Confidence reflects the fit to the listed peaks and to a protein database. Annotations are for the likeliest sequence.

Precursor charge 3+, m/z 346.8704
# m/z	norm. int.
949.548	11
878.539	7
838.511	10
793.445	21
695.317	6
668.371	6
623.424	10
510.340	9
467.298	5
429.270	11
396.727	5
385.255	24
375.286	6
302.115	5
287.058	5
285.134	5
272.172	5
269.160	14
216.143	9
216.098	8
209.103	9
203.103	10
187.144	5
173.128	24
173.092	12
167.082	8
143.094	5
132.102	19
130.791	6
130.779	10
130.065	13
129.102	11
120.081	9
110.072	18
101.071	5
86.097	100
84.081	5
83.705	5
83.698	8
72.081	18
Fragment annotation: 132.102 y1 +L, 269.160 y2 +H, 510.340 y4 +LK, 623.424 y5 +I, 838.511 y7 +SQ, 949.548 y8-H2O, 173.092 a2, 216.098 internal-SQ, 84.081 immonium K-NH3, 86.097 immonium L/I, 101.071 immonium Q, 110.072 immonium H
Top candidate: AESQILKHL
ID confidence: 99%
Monoisotopic mass: 1037.5869 Da; Backbone bonds with an ion: 5 of 8; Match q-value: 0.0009; Observed mass: 1037.589 Da

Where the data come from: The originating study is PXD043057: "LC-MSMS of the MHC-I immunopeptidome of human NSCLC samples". The biological source of the sample is Homo sapiens. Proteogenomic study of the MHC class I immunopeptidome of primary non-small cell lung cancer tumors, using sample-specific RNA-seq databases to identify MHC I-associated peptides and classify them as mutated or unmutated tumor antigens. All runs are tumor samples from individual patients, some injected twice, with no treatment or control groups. Enzyme field: none; sample not digested. Spectrometer: orbitrap.